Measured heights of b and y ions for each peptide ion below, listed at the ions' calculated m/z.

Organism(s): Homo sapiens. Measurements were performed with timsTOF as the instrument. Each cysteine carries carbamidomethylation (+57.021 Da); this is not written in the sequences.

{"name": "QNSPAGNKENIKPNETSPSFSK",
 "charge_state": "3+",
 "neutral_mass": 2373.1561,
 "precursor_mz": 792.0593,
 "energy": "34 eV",
 "mz": [565.298, 753.378, 910.463, 938.974, 997.482, 1066.535, 1093.516, 1153.560, 1281.655],
 "intensity": [93, 72, 46, 79, 100, 93, 47, 28, 59],
 "ann": ["y5", "y7", "y16^2+", "y17^2+", "b19^2+", "y20^2+", "y10", "b11", "b12"]}

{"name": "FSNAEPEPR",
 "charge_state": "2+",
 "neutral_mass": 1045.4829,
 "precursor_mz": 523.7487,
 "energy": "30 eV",
 "mz": [272.172, 349.151, 420.188, 498.267, 627.310, 698.347, 812.390, 899.422],
 "intensity": [26, 26, 58, 100, 77, 92, 62, 46],
 "ann": ["y2", "b3", "b4", "y4", "y5", "y6", "y7", "y8"]}

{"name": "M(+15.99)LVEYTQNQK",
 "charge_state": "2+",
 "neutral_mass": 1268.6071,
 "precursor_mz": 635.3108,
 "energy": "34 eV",
 "mz": [261.127, 360.195, 389.214, 489.238, 517.273, 618.321, 652.301, 781.384, 910.427, 1009.495, 1122.579],
 "intensity": [43, 100, 39, 51, 52, 37, 40, 13, 35, 16, 6],
 "ann": ["b2", "b3", "y3", "b4", "y4", "y5", "b5", "y6", "y7", "y8", "y9"]}

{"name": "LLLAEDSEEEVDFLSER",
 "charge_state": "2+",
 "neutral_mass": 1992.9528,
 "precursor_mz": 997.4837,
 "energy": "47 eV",
 "mz": [227.175, 304.162, 340.259, 391.194, 411.297, 504.278, 540.339, 651.346, 655.366, 766.373, 865.441, 871.441, 994.484, 1123.527, 1228.594, 1252.569, 1339.601, 1583.671],
 "intensity": [38, 49, 45, 48, 49, 35, 24, 29, 31, 33, 100, 41, 25, 56, 6, 20, 14, 13],
 "ann": ["b2", "y2", "b3", "y3", "b4", "y4", "b5", "y5", "b6", "y6", "y7", "b8", "y8", "y9", "b11", "y10", "y11", "y13"]}

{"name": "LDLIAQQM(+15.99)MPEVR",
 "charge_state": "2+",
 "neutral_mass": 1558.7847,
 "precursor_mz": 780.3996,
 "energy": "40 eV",
 "mz": [229.118, 342.202, 403.230, 500.283, 631.323, 778.359, 782.441, 929.476, 1034.476, 1060.517, 1105.513, 1218.597],
 "intensity": [44, 74, 50, 8, 63, 100, 51, 17, 45, 41, 54, 74],
 "ann": ["b2", "b3", "y3", "y4", "y5", "y6", "b7", "b8", "y8", "b9", "y9", "y10"]}

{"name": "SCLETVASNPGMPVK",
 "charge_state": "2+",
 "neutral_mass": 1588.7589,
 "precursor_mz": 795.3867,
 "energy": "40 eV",
 "mz": [248.070, 343.234, 361.154, 490.197, 628.349, 690.313, 742.392, 761.350, 829.424, 900.461, 999.529, 1100.577, 1229.620, 1247.539, 1342.703],
 "intensity": [90, 91, 78, 11, 92, 23, 58, 56, 100, 68, 86, 89, 42, 32, 61],
 "ann": ["b2", "y3", "b3", "b4", "y6", "b6", "y7", "b7", "y8", "y9", "y10", "y11", "y12", "b12", "y13"]}

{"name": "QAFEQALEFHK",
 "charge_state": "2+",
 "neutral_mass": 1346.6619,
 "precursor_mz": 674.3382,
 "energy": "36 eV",
 "mz": [284.172, 347.171, 431.240, 476.214, 560.283, 673.367, 675.310, 744.404, 872.462, 1001.505, 1148.573],
 "intensity": [27, 92, 83, 52, 31, 67, 100, 52, 22, 22, 58],
 "ann": ["y2", "b3", "y3", "b4", "y4", "y5", "b6", "y6", "y7", "y8", "y9"]}

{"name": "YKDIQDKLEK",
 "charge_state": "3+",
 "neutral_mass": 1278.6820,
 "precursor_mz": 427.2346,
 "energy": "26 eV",
 "mz": [276.155, 389.239, 407.193, 437.256, 494.769, 517.334, 558.817, 632.361, 648.335, 760.420, 763.362, 891.457, 988.531],
 "intensity": [49, 57, 58, 100, 82, 47, 6, 6, 38, 16, 76, 42, 66],
 "ann": ["y2", "y3", "b3", "y7^2+", "y8^2+", "y4", "y9^2+", "y5", "b5", "y6", "b6", "b7", "y8"]}

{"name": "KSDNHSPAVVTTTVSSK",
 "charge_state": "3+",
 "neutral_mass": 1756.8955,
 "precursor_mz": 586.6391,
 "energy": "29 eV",
 "mz": [419.196, 420.245, 468.730, 518.265, 521.293, 545.311, 568.788, 582.263, 622.341, 657.357, 669.295, 723.388, 806.402, 815.408, 822.457, 837.385, 921.525, 936.453, 992.562],
 "intensity": [68, 56, 88, 25, 57, 86, 81, 50, 35, 18, 24, 57, 100, 93, 55, 51, 19, 13, 38],
 "ann": ["b8^2+", "y4", "b9^2+", "b10^2+", "y5", "y11^2+", "b11^2+", "b5", "y6", "y13^2+", "b6", "y7", "b16^2+", "y16^2+", "y8", "b8", "y9", "b9", "y10"]}